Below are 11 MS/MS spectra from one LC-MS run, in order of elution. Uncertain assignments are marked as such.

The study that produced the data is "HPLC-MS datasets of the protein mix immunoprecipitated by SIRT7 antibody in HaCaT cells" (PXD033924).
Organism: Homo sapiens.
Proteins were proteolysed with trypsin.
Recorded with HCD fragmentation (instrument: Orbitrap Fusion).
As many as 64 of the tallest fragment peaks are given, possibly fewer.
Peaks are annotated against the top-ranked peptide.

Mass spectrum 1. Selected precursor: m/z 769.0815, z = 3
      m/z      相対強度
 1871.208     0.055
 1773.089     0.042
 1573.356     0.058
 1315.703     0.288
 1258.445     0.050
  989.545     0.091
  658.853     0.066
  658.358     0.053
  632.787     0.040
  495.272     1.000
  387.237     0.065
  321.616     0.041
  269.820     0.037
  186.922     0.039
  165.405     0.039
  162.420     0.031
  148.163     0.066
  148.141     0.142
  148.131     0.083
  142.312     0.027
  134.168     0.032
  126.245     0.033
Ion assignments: none made
Potential peptides: unidentified

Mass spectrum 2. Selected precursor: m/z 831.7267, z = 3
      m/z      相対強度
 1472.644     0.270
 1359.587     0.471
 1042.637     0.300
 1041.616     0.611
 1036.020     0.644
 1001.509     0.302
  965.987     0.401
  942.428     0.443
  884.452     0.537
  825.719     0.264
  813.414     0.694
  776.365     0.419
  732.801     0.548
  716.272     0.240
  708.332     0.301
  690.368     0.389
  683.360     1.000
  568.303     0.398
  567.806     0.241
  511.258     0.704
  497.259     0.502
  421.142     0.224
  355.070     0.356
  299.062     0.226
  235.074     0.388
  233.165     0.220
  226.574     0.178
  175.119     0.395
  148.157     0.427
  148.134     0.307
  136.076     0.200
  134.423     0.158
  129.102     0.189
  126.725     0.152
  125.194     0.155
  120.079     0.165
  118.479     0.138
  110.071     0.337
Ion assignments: y1 +R 175.119, y7 708.332, y9 +FS 942.428, y13 1359.587, y14 +L 1472.644, b7 813.414, b8 +A 884.452, b9 2+ +H 511.258, b10 2+ +L 567.806, b14 2+ 776.365, precursor-H2O 3+ 825.719, imm. H 110.071, imm. F 120.079
Potential peptides:
1) RLLEGEDAHLS[+27.9949]SSQFSSGSQSSR (15%)
2) RLLEGEDAHLSS[+27.9949]SQFSSGSQSSR (15%)
3) RLLEGEDAHLSSS[+27.9949]QFSSGSQSSR (15%)
Positional isomers that this scan does not fully resolve.

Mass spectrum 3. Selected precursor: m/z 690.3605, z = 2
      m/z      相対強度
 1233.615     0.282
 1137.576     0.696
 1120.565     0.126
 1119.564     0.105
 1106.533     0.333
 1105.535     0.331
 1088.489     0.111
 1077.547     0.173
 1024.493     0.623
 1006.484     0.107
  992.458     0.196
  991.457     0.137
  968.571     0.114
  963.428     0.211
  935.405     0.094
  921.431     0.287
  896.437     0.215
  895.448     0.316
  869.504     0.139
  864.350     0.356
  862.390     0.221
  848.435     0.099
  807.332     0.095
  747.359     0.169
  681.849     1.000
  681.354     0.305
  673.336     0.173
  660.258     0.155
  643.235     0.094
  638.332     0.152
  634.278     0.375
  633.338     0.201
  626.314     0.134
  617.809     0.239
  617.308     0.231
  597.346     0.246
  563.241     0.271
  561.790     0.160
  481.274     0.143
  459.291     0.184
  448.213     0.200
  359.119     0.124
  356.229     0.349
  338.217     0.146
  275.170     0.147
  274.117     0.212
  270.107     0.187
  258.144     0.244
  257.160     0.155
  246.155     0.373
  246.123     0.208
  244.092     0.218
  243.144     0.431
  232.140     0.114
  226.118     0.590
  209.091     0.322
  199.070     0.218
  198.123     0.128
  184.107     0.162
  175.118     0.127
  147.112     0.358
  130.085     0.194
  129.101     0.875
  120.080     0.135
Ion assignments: y1 +K 147.112, y2 +Q 275.170, y4 +AL 459.291, y8 895.448, y9 +E 1024.493, y10 +L 1137.576, y11 2+ +K 633.338, b2 +NK 243.144, b3 +L 356.229, b8 921.431, b9 +A 992.458, b10 +L 1105.535, b11 +Q 1233.615, b11 2+ 617.308, y1-H2O 129.101, y1-NH3 130.085, y2-H2O 257.160, y2-NH3 258.144, y9-H2O 1006.484, y10-H2O 1119.564, b2-NH3 226.118, b3-H2O 338.217, a10 1077.547, precursor-H2O 2+ 681.354, precursor-NH3 2+ 681.849, b11 2+ isotope 617.809, b10 isotope 1106.533, y10-H2O isotope 1120.565
Potential peptides:
1) NKLEGLEDALQK, carrying a sodium ion in place of a proton (+21.982 Da) at an undetermined site (90%)

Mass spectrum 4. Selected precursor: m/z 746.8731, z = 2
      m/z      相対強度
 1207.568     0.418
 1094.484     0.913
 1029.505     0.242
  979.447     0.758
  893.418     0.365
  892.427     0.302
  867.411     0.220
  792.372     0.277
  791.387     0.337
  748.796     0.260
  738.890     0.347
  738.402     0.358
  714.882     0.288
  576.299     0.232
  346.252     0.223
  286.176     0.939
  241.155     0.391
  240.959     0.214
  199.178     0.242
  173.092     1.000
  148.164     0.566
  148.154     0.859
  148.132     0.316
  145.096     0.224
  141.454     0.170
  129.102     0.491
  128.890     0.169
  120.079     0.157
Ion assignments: none made
Potential peptides: unknown

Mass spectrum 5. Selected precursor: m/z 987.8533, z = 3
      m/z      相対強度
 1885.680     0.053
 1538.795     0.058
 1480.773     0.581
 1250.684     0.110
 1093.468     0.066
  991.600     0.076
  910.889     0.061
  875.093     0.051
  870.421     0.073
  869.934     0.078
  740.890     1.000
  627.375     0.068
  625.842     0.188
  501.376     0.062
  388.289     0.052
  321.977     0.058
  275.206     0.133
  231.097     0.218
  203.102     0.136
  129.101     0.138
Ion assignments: none made
Potential peptides: no peptide assigned

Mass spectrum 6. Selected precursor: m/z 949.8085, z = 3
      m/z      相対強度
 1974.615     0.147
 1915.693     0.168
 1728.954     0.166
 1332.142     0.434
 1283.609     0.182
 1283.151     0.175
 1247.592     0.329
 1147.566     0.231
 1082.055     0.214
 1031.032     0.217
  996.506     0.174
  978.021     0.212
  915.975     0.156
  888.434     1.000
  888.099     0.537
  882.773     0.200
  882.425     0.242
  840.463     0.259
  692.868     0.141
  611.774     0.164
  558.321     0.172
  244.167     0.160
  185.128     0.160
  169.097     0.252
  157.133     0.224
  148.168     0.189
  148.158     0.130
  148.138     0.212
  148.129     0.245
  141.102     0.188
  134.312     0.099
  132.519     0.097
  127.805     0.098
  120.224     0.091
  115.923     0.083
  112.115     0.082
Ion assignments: y5 558.321, y20 2+ 1082.055, y21 2+ +M 1147.566, y24 2+ +ASN 1283.609, y25 2+ +P 1332.142, y25 3+ 888.434, b2 +LA 185.128, a2 157.133
Potential peptides:
1) LAPASNMTSQRPVSSTGINFDN[+0.9840]PSVQK (15%)
2) LAPASNMTSQRPVSSTGIN[+0.9840]FDNPSVQK (15%)
3) LAPASNMTSQRPVSSTGINFDNPSVQK picked at isotope +1 (15%)
4) LAPASN[+0.9840]MTSQRPVSSTGINFDNPSVQK (5%)

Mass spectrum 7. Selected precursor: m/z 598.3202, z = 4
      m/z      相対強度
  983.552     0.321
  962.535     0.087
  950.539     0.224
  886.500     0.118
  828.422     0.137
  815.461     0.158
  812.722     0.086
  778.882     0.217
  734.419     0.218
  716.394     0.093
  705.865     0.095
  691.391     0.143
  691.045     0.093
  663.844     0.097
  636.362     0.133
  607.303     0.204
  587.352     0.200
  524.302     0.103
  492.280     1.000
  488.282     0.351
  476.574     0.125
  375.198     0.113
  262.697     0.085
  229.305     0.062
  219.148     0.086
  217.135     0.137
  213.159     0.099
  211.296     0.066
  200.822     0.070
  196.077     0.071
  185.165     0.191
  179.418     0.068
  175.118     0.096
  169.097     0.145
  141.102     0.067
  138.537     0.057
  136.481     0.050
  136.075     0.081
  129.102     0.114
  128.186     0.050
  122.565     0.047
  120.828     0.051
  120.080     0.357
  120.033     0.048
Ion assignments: y1 +R 175.118, y3 +AE 375.198, y4 +L 488.282, y5 +V 587.352, y6 +F 734.419, y8 +EV 962.535, b7 828.422, b10 2+ +EQQ 607.303, b11 2+ +I 663.844, b12 3+ +T 476.574, b13 2+ +E 778.882, b12-NH3 2+ 705.865, imm. F 120.080
Potential peptides:
1) RQNKTEAEQQITEVFVLAER picked at isotope +1 (99%)
Chemical formula: C102H169N31O35; Intensity explained: 36%; Bonds covered: 10 of 19; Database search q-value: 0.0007; Protein match: Proliferation marker protein Ki-67 (MKI67, P46013); Residues the ladder does not order: R1-A7, E8-Q10, A18-E19

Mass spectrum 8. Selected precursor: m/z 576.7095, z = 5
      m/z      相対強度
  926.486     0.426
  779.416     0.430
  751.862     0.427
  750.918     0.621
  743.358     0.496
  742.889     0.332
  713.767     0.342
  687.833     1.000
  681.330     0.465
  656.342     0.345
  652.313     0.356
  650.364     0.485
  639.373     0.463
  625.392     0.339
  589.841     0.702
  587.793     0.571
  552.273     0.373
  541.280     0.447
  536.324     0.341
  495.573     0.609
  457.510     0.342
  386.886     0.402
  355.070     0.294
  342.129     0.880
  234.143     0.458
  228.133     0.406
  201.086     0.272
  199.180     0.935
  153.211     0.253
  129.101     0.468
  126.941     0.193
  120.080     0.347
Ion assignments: y2 +SK 234.143, y10 2+ 552.273, y11 2+ +A 587.793, y12 2+ +E 652.313, y13 2+ +A 687.833, y14 2+ +Q 751.862, y19 3+ 681.330, b2 2+ +KK 129.101, b11 2+ 589.841, b12 2+ +V 639.373, y14-NH3 2+ 743.358, int(PED) 342.129
Potential peptides:
1) KKPALVSIPEDVVQAEAGGMHTVC[+71.0371]LSK picked at isotope +1 (90%)
Protein match: Regulator of chromosome condensation (RCC1, P18754)

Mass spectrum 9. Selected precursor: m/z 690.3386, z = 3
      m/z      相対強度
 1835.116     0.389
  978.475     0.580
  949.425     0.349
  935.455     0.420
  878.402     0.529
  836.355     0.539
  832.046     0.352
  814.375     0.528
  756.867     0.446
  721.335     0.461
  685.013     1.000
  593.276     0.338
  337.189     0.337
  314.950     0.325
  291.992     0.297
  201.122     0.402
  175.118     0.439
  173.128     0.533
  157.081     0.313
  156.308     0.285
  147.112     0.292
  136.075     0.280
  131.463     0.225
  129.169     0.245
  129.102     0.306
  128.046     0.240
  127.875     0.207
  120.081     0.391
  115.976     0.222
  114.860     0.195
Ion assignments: none made
Potential peptides: unidentified

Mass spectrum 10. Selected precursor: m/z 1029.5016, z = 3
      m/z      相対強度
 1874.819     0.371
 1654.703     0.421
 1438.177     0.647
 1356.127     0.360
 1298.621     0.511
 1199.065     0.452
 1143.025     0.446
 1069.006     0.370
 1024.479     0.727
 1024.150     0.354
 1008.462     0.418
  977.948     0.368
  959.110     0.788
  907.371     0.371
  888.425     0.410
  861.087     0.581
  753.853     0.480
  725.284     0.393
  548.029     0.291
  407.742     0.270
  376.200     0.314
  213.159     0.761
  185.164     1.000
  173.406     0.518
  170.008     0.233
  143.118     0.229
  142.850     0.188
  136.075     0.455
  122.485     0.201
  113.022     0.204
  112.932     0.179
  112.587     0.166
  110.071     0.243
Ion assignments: y3 +NSR 376.200, y6 +SM[+15.9949]D 725.284, y17 2+ 977.948, b2 +VL 213.159, b23 2+ 1298.621, b24 2+ +D 1356.127, a2 185.164, imm. H 110.071, imm. Y 136.075
Potential peptides:
1) VLYDAEISQIHQSVTDTNVILSM[+15.9949]DNSR + a sodium ion in place of a proton (+21.982 Da) (site open) (40%)

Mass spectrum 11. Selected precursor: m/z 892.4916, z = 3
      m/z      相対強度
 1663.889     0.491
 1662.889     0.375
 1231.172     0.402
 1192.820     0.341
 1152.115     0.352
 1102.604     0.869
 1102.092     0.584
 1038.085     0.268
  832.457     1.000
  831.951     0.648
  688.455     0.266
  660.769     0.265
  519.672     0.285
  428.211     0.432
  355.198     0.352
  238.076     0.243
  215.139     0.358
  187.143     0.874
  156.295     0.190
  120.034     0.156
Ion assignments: y14 1663.889, y14 2+ 832.457, y19 2+ 1102.604, y20 2+ +V 1152.115, y22 2+ +SA 1231.172, b2 +TI 215.139, b4-H2O 355.198, a2 187.143
Potential peptides:
1) TISAVGEQLLPTVEHLQ[+0.9840]LELDQLK (30%)
2) TISAVGEQLLPTVEHLQLELDQ[+0.9840]LK (20%)
Positional isomers that this scan does not fully resolve.